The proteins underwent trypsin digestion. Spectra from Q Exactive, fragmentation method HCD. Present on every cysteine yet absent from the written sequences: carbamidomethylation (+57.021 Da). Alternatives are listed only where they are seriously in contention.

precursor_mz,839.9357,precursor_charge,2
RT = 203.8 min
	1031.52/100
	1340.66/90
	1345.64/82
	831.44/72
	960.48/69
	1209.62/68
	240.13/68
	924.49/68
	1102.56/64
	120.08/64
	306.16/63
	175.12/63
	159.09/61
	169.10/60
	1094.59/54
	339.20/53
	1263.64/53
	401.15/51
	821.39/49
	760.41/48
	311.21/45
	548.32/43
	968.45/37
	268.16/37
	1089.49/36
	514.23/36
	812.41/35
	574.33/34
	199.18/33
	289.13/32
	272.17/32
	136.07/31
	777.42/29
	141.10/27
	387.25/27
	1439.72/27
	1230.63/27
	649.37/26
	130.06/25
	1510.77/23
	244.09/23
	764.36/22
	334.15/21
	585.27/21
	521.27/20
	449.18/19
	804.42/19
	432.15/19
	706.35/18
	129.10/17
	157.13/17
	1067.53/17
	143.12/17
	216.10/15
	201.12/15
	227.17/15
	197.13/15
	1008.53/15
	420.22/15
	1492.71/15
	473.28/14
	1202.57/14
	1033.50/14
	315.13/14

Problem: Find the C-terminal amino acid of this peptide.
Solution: Arginine, i.e. R.

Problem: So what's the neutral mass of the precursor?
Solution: The m/z less the proton mass (1.00728), all multiplied by 2, is 1677.857 Da.

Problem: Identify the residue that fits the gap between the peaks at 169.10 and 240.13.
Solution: The peaks are 71.03 apart, matching alanine (A) with residue mass 71.04.

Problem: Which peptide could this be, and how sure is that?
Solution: APAVMDGLFQTPIYR
ID confidence: 99%

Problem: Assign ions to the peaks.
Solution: 175.12 -> y1 +R; 548.32 -> y4 +PIY; 649.37 -> y5 +T; 777.42 -> y6 +Q; 924.49 -> y7 +F; 1094.59 -> y9 +GL; 1209.62 -> y10 +D; 1340.66 -> y11 +M; 1439.72 -> y12 +V; 1510.77 -> y13 +A; 804.42 -> y14^2+ +P; 169.10 -> b2 +AP; 240.13 -> b3 +A; 339.20 -> b4 +V; 585.27 -> b6 +MD; 760.41 -> y6-NH3; 141.10 -> a2; 311.21 -> a4; 268.16 -> int(PAV); 514.23 -> int(PAVMD); 120.08 -> Imm-F; 136.07 -> Imm-Y
Apparently also in the isolation window: WFDQAAEAWTQAVR [z=2] - 334.15 -> b2; 449.18 -> b3; 473.28 -> y4; 574.33 -> y5; 831.44 -> y7; 960.48 -> y8; 1031.52 -> y9; 1102.56 -> y10; 1345.64 -> y12; 1492.71 -> y13